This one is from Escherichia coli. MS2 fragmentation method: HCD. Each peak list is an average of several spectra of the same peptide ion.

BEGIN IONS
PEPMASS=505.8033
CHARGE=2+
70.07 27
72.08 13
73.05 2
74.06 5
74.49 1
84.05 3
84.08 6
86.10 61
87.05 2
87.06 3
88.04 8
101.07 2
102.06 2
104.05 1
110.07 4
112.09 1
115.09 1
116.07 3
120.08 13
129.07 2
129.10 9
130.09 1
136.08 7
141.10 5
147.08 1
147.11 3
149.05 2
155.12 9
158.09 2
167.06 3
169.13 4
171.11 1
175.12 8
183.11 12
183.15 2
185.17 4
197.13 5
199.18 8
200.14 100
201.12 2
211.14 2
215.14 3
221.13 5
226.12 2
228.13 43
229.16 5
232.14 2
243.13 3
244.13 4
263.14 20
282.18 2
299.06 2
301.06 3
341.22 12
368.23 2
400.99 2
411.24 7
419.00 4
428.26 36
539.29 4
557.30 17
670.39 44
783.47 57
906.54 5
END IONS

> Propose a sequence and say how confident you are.
NIILEPVGR - confident

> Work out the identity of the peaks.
[(175.12, "y1 +R"), (232.14, "y2 +G"), (428.26, "y4 +PV"), (557.30, "y5 +E"), (670.39, "y6 +L"), (783.47, "y7 +I"), (228.13, "b2 +NI"), (341.22, "b3 +I"), (158.09, "y1-NH3"), (411.24, "y4-NH3"), (539.29, "y5-H2O"), (87.06, "a1"), (200.14, "a2"), (169.13, "internal PV-CO"), (197.13, "internal PV"), (215.14, "internal LE-CO"), (243.13, "internal LE"), (70.07, "imm P"), (72.08, "imm V"), (84.05, "imm E-H2O"), (86.10, "imm L/I"), (102.06, "imm E"), (112.09, "imm R-NH3")]

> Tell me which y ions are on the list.
y1, y2, y4, y5, y6 and y7.

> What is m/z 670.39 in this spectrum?
It is y6 at m/z 670.39: the last 6 residues (LEPVGR), charge 1+.